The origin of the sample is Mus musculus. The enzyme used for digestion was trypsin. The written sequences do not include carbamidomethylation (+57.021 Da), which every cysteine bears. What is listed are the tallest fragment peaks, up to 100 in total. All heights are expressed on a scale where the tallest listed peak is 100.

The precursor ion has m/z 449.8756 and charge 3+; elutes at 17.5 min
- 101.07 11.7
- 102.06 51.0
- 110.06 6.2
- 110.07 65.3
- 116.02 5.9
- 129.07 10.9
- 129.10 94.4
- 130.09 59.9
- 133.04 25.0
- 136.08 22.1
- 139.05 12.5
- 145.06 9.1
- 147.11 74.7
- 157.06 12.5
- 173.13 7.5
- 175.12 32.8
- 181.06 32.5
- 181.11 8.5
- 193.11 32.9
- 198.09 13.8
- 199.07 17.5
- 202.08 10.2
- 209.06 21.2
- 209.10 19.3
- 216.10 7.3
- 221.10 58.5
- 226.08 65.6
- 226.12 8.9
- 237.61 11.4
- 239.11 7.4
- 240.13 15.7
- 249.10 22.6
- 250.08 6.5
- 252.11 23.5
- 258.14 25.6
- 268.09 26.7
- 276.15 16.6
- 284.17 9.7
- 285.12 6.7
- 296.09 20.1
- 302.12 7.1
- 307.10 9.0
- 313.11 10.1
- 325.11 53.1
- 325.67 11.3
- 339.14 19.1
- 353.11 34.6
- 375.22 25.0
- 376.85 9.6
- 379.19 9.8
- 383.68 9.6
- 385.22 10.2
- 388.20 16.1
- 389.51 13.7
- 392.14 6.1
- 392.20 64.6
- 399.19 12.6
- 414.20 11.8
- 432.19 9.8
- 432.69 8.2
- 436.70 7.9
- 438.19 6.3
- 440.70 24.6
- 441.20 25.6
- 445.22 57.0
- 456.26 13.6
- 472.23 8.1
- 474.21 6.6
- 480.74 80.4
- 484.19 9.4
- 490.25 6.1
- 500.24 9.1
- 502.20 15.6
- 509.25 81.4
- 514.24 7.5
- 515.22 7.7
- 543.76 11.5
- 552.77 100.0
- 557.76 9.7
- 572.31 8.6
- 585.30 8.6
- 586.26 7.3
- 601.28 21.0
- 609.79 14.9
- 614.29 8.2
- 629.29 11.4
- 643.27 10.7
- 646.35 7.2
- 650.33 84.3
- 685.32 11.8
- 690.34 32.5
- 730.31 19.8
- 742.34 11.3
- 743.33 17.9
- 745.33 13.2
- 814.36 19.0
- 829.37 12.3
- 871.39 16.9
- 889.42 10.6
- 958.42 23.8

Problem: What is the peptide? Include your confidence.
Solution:
1. ENSGANERDVEK - 0.99

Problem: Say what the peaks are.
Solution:
- a1, 102.06
- y1-H2O, 129.10
- y1-NH3, 130.09
- y1, 147.11
- a2, 216.10
- b2-H2O, 226.08
- y2-H2O, 258.14
- y2, 276.15
- b3-H2O, 313.11
- y3, 375.22
- y6-H2O^2, 379.19
- y6^2, 388.20
- y7-NH3^2, 436.70
- y7^2, 445.22
- y8-NH3^2, 472.23
- y8^2, 480.74
- y4, 490.25
- y9-H2O^2, 500.24
- y9^2, 509.25
- int NERD, 515.22
- y10-H2O^2, 543.76
- y10^2, 552.77
- y11-NH3^2, 601.28
- y11^2, 609.79
- y5, 646.35
- y7, 889.42

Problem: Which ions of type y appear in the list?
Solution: y1, y2, y3, y4, y5, y6, y7, y8, y9, y10 and y11.